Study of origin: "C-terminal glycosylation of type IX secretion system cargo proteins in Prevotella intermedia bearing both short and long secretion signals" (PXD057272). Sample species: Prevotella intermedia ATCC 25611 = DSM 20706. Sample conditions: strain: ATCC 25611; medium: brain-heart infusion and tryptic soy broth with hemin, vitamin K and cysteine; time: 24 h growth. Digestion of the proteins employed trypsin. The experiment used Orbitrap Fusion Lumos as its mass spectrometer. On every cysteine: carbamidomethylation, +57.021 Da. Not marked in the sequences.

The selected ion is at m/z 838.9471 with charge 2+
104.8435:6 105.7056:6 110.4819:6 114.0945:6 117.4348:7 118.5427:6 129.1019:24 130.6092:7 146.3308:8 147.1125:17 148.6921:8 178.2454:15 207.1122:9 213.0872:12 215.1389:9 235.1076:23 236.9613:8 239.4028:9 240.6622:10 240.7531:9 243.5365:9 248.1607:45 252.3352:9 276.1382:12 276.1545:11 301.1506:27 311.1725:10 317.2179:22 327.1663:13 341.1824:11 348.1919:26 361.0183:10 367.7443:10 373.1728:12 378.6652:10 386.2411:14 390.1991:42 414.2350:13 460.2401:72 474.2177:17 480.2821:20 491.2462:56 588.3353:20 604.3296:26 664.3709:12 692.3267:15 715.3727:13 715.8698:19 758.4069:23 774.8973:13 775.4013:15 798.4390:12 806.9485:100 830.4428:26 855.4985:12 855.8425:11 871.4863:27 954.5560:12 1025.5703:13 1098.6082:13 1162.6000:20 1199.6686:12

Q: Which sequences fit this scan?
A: KGDLTGSVLAM[Oxidation]KPDTK
Probability: 99%
Alternatives: none found

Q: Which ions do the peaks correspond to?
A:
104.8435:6 [n/a] 105.7056:6 [n/a] 110.4819:6 [n/a] 114.0945:6 [n/a] 117.4348:7 [n/a] 118.5427:6 [n/a] 129.1019:24 [y1-H2O] 130.6092:7 [n/a] 146.3308:8 [n/a] 147.1125:17 [y1] 148.6921:8 [n/a] 178.2454:15 [n/a] 207.1122:9 [n/a] 213.0872:12 [n/a] 215.1389:9 [n/a] 235.1076:23 [n/a] 236.9613:8 [n/a] 239.4028:9 [n/a] 240.6622:10 [n/a] 240.7531:9 [n/a] 243.5365:9 [n/a] 248.1607:45 [y2] 252.3352:9 [n/a] 276.1382:12 [n/a] 276.1545:11 [n/a] 301.1506:27 [b3] 311.1725:10 [n/a] 317.2179:22 [n/a] 327.1663:13 [n/a] 341.1824:11 [internal-KPD] 348.1919:26 [n/a] 361.0183:10 [n/a] 367.7443:10 [n/a] 373.1728:12 [n/a] 378.6652:10 [n/a] 386.2411:14 [a4] 390.1991:42 [n/a] 414.2350:13 [b4] 460.2401:72 [y4] 474.2177:17 [n/a] 480.2821:20 [n/a] 491.2462:56 [n/a] 588.3353:20 [y5] 604.3296:26 [n/a] 664.3709:12 [n/a] 692.3267:15 [n/a] 715.3727:13 [b14++] 715.8698:19 [b14++ isotope] 758.4069:23 [b8] 774.8973:13 [y15++] 775.4013:15 [y15++ isotope] 798.4390:12 [n/a] 806.9485:100 [prec-CH4SO++] 830.4428:26 [prec-NH3++] 855.4985:12 [y8-CH4SO] 855.8425:11 [n/a] 871.4863:27 [b9] 954.5560:12 [y9-CH4SO] 1025.5703:13 [n/a] 1098.6082:13 [y11-CH4SO] 1162.6000:20 [y11] 1199.6686:12 [y12-CH4SO]